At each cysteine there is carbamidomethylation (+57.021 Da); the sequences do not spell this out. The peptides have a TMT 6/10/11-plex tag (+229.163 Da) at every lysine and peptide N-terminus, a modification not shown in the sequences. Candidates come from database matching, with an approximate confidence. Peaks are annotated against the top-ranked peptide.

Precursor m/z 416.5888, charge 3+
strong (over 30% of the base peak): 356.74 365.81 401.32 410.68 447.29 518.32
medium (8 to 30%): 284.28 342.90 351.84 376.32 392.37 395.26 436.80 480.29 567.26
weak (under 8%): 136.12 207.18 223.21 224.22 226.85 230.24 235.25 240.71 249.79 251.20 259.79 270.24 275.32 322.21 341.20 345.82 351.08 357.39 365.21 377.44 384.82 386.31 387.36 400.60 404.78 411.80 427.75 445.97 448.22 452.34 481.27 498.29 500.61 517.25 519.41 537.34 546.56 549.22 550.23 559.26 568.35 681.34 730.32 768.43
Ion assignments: y1 +K = 376.32 | y2 +A = 447.29 | y3 +A = 518.32 | y4 +Y = 681.34 | y4++ = 341.20 | y5 +S = 768.43 | y5++ = 384.82 | b2 +LH = 480.29 | b2++ = 240.71 | b3 +S = 567.26 | b3++ = 284.28 | b4++ +Y = 365.81 | b5++ +A = 401.32 | b6++ +A = 436.80 | b3-H2O = 549.22 | b4-H2O++ = 356.74 | b5-H2O++ = 392.37 | b6-H2O++ = 427.75 | precursor-H2O+++ = 410.68 | immonium Y = 136.12 | y1 isotope = 377.44 | y2 isotope = 448.22 | b2 isotope = 481.27 | y3 isotope = 519.41 | b3-H2O isotope = 550.23 | b3 isotope = 568.35
Candidate: LHSYAAK
Match confidence: 99%
Modifications: only the fixed ones | Molecular formula: C52[13C]8H96N12[15N]2O14 | Theoretical neutral mass: 1246.7440 Da | Mass error: +0.5 ppm | Intensity explained: 79% | Organism: Paratrimastix pyriformis | Neutral mass: 1246.745 Da | Order not shown by the fragments: L1-H2

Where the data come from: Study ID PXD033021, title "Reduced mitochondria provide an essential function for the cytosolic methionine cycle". Derived from Paratrimastix pyriformis. Experimental condition: material: cells; tmt channels: differential centrifugation subcellular fractions (LOPIT). The digestion used trypsin. How were the spectra acquired? On Orbitrap Fusion, using CID. Expect fragment mass errors of up to 0.5 m/z.